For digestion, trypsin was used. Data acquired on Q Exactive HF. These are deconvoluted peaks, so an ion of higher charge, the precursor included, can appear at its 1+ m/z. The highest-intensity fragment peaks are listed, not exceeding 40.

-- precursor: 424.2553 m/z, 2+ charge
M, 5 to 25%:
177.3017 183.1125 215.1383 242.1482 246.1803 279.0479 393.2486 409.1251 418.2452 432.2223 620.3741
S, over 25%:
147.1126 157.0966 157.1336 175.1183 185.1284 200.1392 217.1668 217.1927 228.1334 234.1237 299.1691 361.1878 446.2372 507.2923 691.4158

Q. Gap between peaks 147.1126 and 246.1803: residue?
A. gap=99.0677; residue=valine (V); residue mass=99.0684

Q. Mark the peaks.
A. [(147.1126, "y1"), (246.1803, "y2"), (393.2486, "y3"), (507.2923, "y4"), (620.3741, "y5"), (691.4158, "y6"), (157.0966, "b2"), (228.1334, "b3"), (200.1392, "a3"), (157.1336, "internal AI-CO"), (185.1284, "internal AI"), (299.1691, "internal AIN"), (361.1878, "internal NFV"), (446.2372, "internal AINF")]

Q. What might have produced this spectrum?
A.
- GVAINFVK: 0.99

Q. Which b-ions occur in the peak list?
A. b2 and b3.

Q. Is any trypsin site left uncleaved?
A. Zero.

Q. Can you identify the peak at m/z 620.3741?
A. m/z 620.3741 is identified as y5, representing the last 5 residues (INFVK), charge 1+.

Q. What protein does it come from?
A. Eukaryotic initiation factor 4A-III (EIF4A3, P38919), residues 375 to 382.